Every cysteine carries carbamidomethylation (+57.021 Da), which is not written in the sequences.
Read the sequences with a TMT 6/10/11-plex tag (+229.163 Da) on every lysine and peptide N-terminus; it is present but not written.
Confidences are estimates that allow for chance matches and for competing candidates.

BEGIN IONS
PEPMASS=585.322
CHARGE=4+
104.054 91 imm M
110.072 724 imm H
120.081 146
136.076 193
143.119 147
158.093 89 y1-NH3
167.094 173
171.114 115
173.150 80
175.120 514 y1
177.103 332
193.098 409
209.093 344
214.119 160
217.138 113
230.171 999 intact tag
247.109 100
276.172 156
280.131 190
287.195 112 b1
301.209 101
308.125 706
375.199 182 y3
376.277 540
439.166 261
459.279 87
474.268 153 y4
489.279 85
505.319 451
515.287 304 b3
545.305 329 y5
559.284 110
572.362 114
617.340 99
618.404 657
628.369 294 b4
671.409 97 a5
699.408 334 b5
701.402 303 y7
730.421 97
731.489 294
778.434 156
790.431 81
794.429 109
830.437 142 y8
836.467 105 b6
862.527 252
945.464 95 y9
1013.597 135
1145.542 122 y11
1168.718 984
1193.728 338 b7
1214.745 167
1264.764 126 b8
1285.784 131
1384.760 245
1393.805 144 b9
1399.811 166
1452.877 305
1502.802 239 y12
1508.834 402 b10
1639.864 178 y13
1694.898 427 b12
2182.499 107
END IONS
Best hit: GPMLAHKAEDEGVAVAER 0.99
Modifications: only the fixed ones
Monoisotopic mass: 2337.2517 Da
Intensity explained: 43%
Cleavages seen: 15 of 17
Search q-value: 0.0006
Species: Cupriavidus necator
Observed mass: 2337.259 Da
Residues whose order the peaks leave open: P2-M3, A16-E17

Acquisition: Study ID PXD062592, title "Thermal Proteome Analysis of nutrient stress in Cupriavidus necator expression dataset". The sample originates from Cupriavidus necator H16. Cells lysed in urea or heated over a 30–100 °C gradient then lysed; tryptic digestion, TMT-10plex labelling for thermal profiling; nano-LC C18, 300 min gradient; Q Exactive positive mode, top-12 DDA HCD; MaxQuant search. Digestion enzyme: trypsin. The mass spectrometer was Q Exactive. Peaks come from MaxQuant's processed lists, in which most multiply charged fragments are given as 1+.